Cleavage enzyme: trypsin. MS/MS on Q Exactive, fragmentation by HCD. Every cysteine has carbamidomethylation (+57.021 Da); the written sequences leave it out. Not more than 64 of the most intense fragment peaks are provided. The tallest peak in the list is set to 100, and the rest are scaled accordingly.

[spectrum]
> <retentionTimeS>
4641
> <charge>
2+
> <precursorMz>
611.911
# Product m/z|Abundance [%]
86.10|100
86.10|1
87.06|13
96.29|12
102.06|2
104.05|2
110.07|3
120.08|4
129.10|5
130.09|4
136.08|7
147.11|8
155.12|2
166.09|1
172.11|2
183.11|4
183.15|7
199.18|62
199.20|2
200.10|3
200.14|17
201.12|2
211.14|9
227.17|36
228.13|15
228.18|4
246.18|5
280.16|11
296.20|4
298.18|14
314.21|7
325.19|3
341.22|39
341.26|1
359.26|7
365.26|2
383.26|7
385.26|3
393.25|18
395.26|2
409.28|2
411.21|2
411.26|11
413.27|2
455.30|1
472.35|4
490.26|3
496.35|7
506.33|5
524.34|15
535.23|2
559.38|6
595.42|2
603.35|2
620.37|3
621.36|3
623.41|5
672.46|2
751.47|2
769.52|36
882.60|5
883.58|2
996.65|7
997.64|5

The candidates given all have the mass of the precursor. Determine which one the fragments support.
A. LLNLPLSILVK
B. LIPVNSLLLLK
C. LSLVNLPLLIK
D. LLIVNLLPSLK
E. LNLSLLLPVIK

A, peptide LLNLPLSILVK.

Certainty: 0.99
Peak labels:
86.10  immonium L/I
87.06  immonium N
129.10  y1-H2O
130.09  y1-NH3
147.11  y1
183.11  internal LS-H2O
183.15  internal LP-CO
199.18  a2
200.14  internal LN-CO
201.12  internal LS
211.14  internal LP
227.17  b2
228.13  internal LN
246.18  y2
280.16  internal PLS-H2O
296.20  internal LSI-H2O
298.18  internal PLS
314.21  internal LSI
325.19  internal NLP
341.22  b3
359.26  y3
385.26  y7²⁺
411.26  internal LPLS
413.27  internal SILV
472.35  y4
524.34  internal PLSIL
559.38  y5
672.46  y6
751.47  b7
769.52  y7
882.60  y8
996.65  y9